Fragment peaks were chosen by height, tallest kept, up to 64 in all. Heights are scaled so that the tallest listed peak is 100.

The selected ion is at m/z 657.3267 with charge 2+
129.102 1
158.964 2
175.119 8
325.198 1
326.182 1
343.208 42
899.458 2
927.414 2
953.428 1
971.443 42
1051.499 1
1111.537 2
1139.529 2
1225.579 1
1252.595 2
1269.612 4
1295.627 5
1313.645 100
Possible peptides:
- LTFKENTDPAR and a sodium ion in place of a proton (+21.982 Da), position not fixed by the fragments, probability 40%
Matched peaks: 175.119 (y1); 325.198 (y3-H2O); 326.182 (y3-NH3); 343.208 (y3); 953.428 (b8-H2O); 971.443 (b8); 1111.537 (a10); 1139.529 (b10); 1313.645 (precursor)

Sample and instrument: The sample was sourced from Candidatus Nitrosocaldus cavascurensis. Digestion was done with trypsin. MS/MS acquired on Q Exactive HF. Charge deconvolution was applied to those fragments whose charge was readable.